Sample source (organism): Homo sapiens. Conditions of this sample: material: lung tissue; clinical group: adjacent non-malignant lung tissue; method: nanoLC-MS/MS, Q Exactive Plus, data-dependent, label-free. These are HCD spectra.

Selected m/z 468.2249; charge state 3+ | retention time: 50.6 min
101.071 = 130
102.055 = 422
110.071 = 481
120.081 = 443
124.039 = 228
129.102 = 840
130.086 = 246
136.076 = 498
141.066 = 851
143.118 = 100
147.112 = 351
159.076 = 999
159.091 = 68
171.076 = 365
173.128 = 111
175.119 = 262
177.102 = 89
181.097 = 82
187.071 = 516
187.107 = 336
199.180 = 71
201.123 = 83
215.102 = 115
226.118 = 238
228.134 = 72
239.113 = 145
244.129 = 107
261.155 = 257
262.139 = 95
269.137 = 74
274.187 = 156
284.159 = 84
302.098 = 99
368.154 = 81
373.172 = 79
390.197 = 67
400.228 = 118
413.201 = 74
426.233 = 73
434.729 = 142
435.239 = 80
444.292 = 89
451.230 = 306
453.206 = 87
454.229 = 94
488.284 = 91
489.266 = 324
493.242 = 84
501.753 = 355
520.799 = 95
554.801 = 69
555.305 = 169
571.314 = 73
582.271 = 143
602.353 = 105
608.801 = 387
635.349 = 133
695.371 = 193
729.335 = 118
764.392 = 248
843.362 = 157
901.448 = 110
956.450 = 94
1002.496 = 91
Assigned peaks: y1 +K at 147.112, y2 +N at 261.155, y4 +NL at 488.284, y5 +F at 635.349, y6 +E at 764.392, y7 +H at 901.448, y7^2+ at 451.230, y8 +T at 1002.496, y8^2+ at 501.753, y10^2+ +N[Deamidated]V at 608.801, b2 +GE at 187.071, b3 +N[Deamidated] at 302.098, y1-H2O at 129.102, y1-NH3 at 130.086, y2-NH3 at 244.129, y8-NH3^2+ at 493.242, a2 at 159.076, int THE at 368.154, int N[Deamidated]VTH at 453.206, Imm-E at 102.055, Imm-H at 110.071, Imm-F at 120.081
Interpretation: GEN[Deamidated]VTHEFNLNK
Conf.: 0.99
Not ruled out: none found
Calculated monoisotopic mass: 1401.6525 Da
Bond coverage: 9 of 11
Protein's organism: Homo sapiens